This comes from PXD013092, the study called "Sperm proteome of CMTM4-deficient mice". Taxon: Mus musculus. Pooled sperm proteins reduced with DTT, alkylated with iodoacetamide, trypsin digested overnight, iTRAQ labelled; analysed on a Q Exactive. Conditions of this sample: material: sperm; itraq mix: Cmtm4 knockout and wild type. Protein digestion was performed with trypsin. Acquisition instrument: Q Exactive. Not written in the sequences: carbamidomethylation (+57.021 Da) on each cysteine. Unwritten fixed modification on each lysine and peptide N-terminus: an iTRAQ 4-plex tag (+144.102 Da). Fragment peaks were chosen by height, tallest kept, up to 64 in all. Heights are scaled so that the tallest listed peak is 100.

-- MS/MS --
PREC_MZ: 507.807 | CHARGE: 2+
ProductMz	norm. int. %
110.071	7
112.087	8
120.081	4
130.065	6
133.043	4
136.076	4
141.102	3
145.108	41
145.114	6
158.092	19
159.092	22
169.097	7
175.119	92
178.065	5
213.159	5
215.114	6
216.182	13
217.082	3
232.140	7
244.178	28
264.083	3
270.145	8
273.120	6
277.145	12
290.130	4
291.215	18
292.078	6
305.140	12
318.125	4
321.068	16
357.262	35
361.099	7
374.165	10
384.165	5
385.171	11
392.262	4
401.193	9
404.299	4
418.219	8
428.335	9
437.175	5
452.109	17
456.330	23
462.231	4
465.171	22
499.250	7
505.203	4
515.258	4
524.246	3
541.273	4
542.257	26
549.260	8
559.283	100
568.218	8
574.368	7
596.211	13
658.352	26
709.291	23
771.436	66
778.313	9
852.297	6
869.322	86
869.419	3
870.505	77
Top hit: VLVPATDR (0.99)
Molecular formula: C42[13C]3H79N12[15N]O13
Calculated mass: 1013.5991 Da
Intensity explained: 53%
Protein's organism: Mus musculus
Peak annotations:
  112.087 imm R-17
  141.102 internal PA-28
  145.108 whole tag
  158.092 y1-17
  169.097 internal PA
  175.119 y1
  213.159 internal LV
  216.182 a1
  217.082 internal TD
  244.178 b1
  270.145 internal PAT
  273.120 y2-17
  357.262 b2
  374.165 y3-17
  385.171 internal PATD
  428.335 a3
  456.330 b3
  462.231 y4
  541.273 y5-18
  542.257 y5-17
  559.283 y5
  658.352 y6
  771.436 y7